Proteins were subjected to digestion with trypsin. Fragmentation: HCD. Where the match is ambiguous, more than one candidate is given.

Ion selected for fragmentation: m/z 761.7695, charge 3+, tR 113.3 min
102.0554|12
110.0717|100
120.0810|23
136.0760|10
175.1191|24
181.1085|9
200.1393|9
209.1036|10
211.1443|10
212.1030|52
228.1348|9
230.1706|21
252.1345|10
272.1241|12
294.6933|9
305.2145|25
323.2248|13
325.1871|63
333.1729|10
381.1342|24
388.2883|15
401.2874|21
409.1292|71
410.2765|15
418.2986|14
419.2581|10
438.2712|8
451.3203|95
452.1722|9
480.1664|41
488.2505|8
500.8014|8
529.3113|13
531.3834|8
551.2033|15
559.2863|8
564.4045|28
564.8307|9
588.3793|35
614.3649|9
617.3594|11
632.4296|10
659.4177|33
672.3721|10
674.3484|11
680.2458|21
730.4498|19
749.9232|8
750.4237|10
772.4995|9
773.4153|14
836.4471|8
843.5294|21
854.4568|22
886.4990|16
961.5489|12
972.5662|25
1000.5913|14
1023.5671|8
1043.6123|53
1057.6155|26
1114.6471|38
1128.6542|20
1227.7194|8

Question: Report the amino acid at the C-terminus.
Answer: K, that is, lysine.

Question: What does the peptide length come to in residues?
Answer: A total of 19 residues.

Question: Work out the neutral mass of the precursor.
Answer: (m/z − 1.00728) × 3 = 2282.287 Da.

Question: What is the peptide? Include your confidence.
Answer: IPNIYAIGDVVAGPMLAHK[TMTpro] (firm)

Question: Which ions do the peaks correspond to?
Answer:
* 110.0717 = imm(H)
* 136.0760 = imm(Y)
* 211.1443 = b2
* 228.1348 = int. VAG
* 272.1241 = int. GDV
* 294.6933 = y2 2+
* 305.2145 = cleaved tag
* 325.1871 = b3
* 410.2765 = a4
* 438.2712 = b4
* 451.3203 = y1
* 488.2505 = int. PNIY
* 500.8014 = y6 2+
* 529.3113 = y7 2+
* 559.2863 = int. PNIYA
* 564.8307 = y8 2+
* 588.3793 = y2
* 614.3649 = y9 2+
* 659.4177 = y3
* 672.3721 = b6
* 749.9232 = y12 2+
* 750.4237 = y12 2+ isotope
* 772.4995 = y4
* 1000.5913 = y6
* 1057.6155 = y7
* 1128.6542 = y8
* 1227.7194 = y9

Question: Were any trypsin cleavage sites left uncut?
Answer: It has none.